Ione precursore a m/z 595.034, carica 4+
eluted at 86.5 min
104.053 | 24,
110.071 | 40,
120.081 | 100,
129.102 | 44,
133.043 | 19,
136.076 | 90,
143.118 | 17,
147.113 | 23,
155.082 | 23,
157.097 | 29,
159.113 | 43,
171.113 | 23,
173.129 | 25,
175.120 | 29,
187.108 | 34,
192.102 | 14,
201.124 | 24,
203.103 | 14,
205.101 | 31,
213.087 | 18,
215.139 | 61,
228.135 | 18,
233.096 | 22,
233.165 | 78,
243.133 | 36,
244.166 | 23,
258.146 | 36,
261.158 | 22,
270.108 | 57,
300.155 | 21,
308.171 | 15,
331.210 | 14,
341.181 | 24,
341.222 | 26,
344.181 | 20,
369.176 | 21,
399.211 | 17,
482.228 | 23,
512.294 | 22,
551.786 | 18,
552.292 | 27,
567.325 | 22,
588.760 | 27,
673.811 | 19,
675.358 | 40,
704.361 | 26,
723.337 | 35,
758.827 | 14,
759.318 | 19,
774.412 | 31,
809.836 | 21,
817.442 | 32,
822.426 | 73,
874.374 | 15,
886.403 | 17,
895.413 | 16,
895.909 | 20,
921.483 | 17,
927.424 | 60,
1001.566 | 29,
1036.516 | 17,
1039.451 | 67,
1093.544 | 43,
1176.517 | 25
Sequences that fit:
#1 IETMLGDTAVAVHPDDDRYMK [strong]
PTMs: none
Molecular formula: C101H161N27O35S2
Calculated monoisotopic mass: 2376.1090 Da
From protein: Valine--tRNA ligase (DPMN_092184, A0A9D4R1F4)
Position in protein: 333-353
Measured neutral mass: 2376.107 Da
Order not fixed by the main ion series: I1-E2, M4-L5, G6-A9, A11-V12, P14-M20
Ion assignments: 136.076 -> immonium Y, 1039.451 -> y8+, 215.139 -> a2+, 129.102 -> y1-H2O+, 110.071 -> immonium H, 243.133 -> b2+, 723.337 -> y12++, 588.760 -> y9++, 1176.517 -> y9+, 104.053 -> immonium M, 147.113 -> y1+, 895.909 -> y16++ isotope, 344.181 -> b3+, 673.811 -> y11++, 886.403 -> y16-H2O++, 895.413 -> y16++, 308.171 -> AVH internal

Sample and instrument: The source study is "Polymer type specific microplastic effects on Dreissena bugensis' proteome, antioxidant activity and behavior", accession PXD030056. The biological source of the sample is Dreissena rostriformis bugensis. Sample conditions: material: digestive gland. Digestion protease: trypsin. The spectra were recorded on Q Exactive HF-X.